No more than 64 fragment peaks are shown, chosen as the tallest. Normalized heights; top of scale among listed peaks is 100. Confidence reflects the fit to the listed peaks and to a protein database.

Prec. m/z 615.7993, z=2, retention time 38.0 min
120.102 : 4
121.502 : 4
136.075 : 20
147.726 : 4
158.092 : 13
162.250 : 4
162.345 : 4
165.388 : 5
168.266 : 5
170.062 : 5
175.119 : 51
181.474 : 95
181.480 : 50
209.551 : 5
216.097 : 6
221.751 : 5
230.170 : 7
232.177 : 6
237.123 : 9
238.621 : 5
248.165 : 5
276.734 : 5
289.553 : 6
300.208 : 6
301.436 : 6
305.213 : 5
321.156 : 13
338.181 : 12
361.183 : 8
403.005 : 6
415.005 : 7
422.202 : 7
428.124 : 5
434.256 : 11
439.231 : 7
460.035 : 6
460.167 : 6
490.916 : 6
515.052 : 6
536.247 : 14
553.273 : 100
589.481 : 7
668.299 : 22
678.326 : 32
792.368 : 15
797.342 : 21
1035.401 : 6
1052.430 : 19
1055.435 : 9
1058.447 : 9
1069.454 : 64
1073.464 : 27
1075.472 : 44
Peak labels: y1 = 175.119, y2 = 338.181, y3 = 439.231, y4 = 553.273, y5 = 668.299, y6 = 797.342, b1 = 434.256, b3 = 678.326, b4 = 792.368, y1-NH3 = 158.092, y2-NH3 = 321.156, y3-NH3 = 422.202, y4-NH3 = 536.247, internal NT = 216.097, internal EDNT = 460.167, imm Y = 136.075, tag ion = 305.213
Best candidate: [TMTpro]-EEDNTYR
Chance of being right: 99%
Runners-up: none
Mods: a TMTpro tag on the N-terminus; Calculated mass: 1229.5849 Da; Mass error: -0.7 ppm; Matched intensity: 43%; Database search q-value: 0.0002; Observed mass: 1229.584 Da; Residues the ladder does not order: none

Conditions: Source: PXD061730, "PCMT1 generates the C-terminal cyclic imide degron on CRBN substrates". The study covers Homo sapiens and Mus musculus. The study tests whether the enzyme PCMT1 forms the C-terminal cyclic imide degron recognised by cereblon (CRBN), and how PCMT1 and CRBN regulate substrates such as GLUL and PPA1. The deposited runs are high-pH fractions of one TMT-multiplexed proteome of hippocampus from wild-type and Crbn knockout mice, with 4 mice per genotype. The proteins were cleaved with trypsin. Measured on Orbitrap Eclipse (HCD).